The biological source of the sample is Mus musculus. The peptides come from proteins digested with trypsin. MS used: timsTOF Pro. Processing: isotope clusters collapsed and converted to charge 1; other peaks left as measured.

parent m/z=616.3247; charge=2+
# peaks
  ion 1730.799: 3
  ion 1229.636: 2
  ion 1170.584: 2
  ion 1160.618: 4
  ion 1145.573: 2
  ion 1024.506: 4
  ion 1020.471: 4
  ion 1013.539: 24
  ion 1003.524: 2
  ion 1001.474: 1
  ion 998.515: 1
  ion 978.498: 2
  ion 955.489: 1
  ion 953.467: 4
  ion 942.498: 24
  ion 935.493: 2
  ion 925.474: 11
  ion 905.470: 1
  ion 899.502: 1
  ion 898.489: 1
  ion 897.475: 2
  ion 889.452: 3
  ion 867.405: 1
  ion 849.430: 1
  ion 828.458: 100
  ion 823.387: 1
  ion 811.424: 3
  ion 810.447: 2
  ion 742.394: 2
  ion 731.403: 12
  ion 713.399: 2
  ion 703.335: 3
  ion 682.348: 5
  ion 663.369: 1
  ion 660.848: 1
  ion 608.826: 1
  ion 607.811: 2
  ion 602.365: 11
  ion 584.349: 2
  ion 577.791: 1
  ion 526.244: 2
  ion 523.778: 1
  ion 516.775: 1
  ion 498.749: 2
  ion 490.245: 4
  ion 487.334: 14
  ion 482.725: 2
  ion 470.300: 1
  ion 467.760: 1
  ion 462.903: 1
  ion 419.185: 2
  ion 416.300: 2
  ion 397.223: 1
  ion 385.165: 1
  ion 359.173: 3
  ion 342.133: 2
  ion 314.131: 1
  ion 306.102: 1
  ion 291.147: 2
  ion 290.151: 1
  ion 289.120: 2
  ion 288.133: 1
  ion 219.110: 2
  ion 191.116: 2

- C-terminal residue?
  Arginine, written R.

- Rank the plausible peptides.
  AFANPEDALKR (prob. 99%)

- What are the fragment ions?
  416.300 y3 | 487.334 y4 | 602.365 y5 | 731.403 y6 | 828.458 y7 | 942.498 y8 | 1013.539 y9 | 1160.618 y10 | 219.110 b2 | 290.151 b3 | 470.300 y4-NH3 | 584.349 y5-H2O | 713.399 y6-H2O | 810.447 y7-H2O | 811.424 y7-NH3 | 925.474 y8-NH3 | 191.116 a2 | 607.811 precursor-NH3 2+ | 342.133 int(PED)

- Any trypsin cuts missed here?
  Missed cleavage count: 1; located after K10.

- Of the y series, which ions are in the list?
  y3, y4, y5, y6, y7, y8, y9 and y10.

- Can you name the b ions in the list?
  b2 and b3.

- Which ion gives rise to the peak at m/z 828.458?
  Ion y7 is the peak at m/z 828.458: the last 7 residues (PEDALKR), charge 1+.